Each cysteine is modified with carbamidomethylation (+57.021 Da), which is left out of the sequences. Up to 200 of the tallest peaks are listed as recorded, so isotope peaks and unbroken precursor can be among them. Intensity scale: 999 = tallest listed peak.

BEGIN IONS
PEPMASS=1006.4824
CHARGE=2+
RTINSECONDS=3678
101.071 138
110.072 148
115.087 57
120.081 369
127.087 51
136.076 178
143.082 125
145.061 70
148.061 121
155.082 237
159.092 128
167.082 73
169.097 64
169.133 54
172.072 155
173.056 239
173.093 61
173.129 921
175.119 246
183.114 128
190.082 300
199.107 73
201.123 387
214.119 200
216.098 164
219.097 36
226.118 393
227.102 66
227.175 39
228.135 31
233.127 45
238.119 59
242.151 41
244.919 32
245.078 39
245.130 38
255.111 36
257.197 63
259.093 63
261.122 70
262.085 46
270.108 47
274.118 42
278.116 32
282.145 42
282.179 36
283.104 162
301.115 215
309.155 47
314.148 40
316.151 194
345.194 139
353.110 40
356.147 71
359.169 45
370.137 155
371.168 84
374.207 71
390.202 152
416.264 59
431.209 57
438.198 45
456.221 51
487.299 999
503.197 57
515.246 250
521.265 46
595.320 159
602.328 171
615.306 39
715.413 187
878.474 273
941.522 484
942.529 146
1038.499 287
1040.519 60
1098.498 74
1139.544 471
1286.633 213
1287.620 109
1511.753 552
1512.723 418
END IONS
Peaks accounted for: Imm-Q = 101.071, Imm-F = 120.081, internal-PG-CO = 127.087, Imm-Y = 136.076, internal-DG-CO = 145.061, internal-PG = 155.082, internal-DG = 173.056, a2 = 173.129, y1 = 175.119, b2-H2O = 183.114, b2 = 201.123, internal-QP = 226.118, internal-AGL = 242.151, internal-TC = 262.085, internal-DGQ = 301.115, b3 = 316.151, y4 = 416.264, y5 = 487.299, y6 = 602.328, y7 = 715.413, y8 = 878.474, y9 = 1038.499, y10 = 1139.544, y11 = 1286.633, y14 = 1511.753
Candidates, best first:
1) SIDGQPGAFTCYLDAGLAR (99%)
Theoretical neutral mass: 2010.9469 Da; Explained intensity: 56%; Backbone bonds with an ion: 12 of 18; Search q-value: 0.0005; From protein: Large ribosomal subunit protein uL18 (Rpl5, P47962); Protein's organism: Mus musculus; Observed mass: 2010.950 Da

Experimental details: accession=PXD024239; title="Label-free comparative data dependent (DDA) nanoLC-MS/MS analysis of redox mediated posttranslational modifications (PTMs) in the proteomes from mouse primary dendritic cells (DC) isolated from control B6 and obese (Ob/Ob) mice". This one is from Mus musculus. Peptides were generated by digestion with trypsin. Spectra were acquired on Q Exactive HF.